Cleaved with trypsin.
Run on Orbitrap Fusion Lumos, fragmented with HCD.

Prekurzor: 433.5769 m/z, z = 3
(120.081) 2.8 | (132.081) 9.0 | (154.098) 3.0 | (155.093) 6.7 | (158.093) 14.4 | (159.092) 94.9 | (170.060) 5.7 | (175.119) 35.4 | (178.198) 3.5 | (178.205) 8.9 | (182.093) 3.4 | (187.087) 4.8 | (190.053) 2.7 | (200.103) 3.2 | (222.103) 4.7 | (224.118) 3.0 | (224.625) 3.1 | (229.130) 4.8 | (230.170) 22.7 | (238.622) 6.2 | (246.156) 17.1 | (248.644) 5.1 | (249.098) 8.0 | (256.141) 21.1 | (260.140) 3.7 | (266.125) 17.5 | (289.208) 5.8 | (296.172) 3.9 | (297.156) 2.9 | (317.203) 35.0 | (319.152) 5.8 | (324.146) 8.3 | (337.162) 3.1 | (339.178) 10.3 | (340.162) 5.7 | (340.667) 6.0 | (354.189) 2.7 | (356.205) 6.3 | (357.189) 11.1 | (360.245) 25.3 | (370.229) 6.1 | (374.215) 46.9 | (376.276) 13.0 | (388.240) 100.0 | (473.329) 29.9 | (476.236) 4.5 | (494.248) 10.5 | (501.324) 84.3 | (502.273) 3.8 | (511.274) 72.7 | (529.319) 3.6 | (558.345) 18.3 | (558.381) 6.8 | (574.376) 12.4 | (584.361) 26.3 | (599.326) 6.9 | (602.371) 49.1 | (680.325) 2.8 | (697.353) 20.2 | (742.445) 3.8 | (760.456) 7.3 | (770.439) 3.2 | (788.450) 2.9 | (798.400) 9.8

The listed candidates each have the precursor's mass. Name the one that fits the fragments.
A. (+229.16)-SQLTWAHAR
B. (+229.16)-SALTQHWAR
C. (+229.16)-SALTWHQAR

Final answer: C, (+229.16)-SALTWHQAR.

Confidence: secure
Peak identities: b2 388.240 | imm(W) 159.092 | b3 501.324 | y4 511.274 | b4 602.371 | y3 374.215 | y1 175.119 | b1 317.203 | a3 473.329 | b4-H2O 584.361 | a2 360.245 | whole tag 230.170 | y4²⁺ 256.141 | y5 697.353 | internal HQ 266.125 | y2 246.156 | y1-NH3 158.093 | a4 574.376 | y3-NH3 357.189 | y4-NH3 494.248 | y6 798.400 | internal WH 324.146 | a5 760.456 | y3-H2O 356.205 | b2-H2O 370.229 | y5-NH3²⁺ 340.667 | a1 289.208 | y2-NH3 229.130 | internal QA 200.103 | b5-H2O 770.439 | internal HQA 337.162 | b5 788.450 | y5-NH3 680.325